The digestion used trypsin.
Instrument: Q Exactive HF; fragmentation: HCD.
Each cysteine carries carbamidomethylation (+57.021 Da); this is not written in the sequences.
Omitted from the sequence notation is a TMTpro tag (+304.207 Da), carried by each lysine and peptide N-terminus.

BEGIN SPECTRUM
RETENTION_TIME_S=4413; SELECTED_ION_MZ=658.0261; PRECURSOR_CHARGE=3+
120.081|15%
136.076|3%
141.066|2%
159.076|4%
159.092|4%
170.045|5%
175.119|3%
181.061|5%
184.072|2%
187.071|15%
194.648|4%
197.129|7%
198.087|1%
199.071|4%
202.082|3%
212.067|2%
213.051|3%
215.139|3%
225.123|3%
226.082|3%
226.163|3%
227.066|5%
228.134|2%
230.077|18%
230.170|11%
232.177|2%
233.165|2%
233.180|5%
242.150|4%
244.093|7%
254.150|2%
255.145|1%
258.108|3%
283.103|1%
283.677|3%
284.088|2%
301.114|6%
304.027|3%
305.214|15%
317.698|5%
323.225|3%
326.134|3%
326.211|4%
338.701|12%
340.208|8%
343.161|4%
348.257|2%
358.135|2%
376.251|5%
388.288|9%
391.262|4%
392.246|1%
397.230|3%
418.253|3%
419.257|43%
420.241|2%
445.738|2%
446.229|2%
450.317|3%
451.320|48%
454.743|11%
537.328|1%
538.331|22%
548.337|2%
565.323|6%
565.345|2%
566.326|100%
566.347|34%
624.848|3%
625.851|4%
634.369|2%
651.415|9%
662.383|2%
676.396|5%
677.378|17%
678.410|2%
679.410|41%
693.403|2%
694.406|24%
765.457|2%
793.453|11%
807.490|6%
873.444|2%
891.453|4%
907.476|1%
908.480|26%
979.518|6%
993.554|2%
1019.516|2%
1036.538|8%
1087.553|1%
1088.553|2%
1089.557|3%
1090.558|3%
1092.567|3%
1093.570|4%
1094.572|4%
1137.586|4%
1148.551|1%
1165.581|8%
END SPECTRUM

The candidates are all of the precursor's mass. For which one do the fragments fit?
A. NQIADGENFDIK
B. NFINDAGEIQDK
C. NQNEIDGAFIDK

Answer: B

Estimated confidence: almost certain
Annotation:
mz,ion
451.32,y1
226.16,y1(2+)
566.35,y2
283.68,y2(2+)
694.41,y3
807.49,y4
993.55,y6
419.26,b1
566.33,b2
679.41,b3
793.45,b4
908.48,b5
979.52,b6
1036.54,b7
1165.58,b8
548.34,y2-H2O
676.40,y3-H2O
677.38,y3-NH3
338.70,y3-H2O(2+)
662.38,b3-NH3
891.45,b5-NH3
1019.52,b7-NH3
1148.55,b8-NH3
391.26,a1
538.33,a2
651.42,a3
765.46,a4
1137.59,a8
159.08,int. DA-CO
187.07,int. DA
202.08,int. ND-CO
228.13,int. IN
230.08,int. ND
242.15,int. IQ
244.09,int. QD
258.11,int. AGE
301.11,int. NDA
343.16,int. IND
358.14,int. NDAG
120.08,imm(F)
305.21,whole tag